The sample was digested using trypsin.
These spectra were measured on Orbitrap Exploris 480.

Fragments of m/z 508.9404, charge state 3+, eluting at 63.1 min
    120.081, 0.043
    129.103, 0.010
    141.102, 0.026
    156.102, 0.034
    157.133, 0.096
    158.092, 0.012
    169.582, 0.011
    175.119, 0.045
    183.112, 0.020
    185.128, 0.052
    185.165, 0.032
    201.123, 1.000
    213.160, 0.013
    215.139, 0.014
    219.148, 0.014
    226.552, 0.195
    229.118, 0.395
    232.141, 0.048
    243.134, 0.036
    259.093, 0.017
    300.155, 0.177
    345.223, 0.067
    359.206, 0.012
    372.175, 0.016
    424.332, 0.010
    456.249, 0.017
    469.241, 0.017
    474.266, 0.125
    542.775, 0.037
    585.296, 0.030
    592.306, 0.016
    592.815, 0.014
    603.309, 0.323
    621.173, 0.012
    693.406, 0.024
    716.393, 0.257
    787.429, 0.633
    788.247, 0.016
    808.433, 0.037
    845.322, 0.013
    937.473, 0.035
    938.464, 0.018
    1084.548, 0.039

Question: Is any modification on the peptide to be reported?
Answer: No, there is none to report.

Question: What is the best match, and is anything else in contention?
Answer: VELVFEDGSKFVR
Reliability: confident

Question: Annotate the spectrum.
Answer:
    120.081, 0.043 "imm(F)"
    129.103, 0.010 "?"
    141.102, 0.026 "?"
    156.102, 0.034 "?"
    157.133, 0.096 "?"
    158.092, 0.012 "y1-NH3+"
    169.582, 0.011 "?"
    175.119, 0.045 "y1+"
    183.112, 0.020 "?"
    185.128, 0.052 "?"
    185.165, 0.032 "LV-CO internal"
    201.123, 1.000 "a2+"
    213.160, 0.013 "LV internal"
    215.139, 0.014 "EL-CO internal"
    219.148, 0.014 "?"
    226.552, 0.195 "?"
    229.118, 0.395 "b2+"
    232.141, 0.048 "?"
    243.134, 0.036 "EL internal"
    259.093, 0.017 "?"
    300.155, 0.177 "?"
    345.223, 0.067 "?"
    359.206, 0.012 "?"
    372.175, 0.016 "?"
    424.332, 0.010 "?"
    456.249, 0.017 "?"
    469.241, 0.017 "y8++"
    474.266, 0.125 "?"
    542.775, 0.037 "y9++"
    585.296, 0.030 "?"
    592.306, 0.016 "y10++"
    592.815, 0.014 "?"
    603.309, 0.323 "?"
    621.173, 0.012 "?"
    693.406, 0.024 "y6+"
    716.393, 0.257 "?"
    787.429, 0.633 "?"
    788.247, 0.016 "?"
    808.433, 0.037 "y7+"
    845.322, 0.013 "?"
    937.473, 0.035 "y8+"
    938.464, 0.018 "?"
    1084.548, 0.039 "y9+"

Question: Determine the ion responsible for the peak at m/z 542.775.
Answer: The peak at m/z 542.775 comes from y9++, that is, the last 9 residues (FEDGSKFVR), charge 2+.

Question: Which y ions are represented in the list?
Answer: y1, y6, y7, y8, y9 and y10.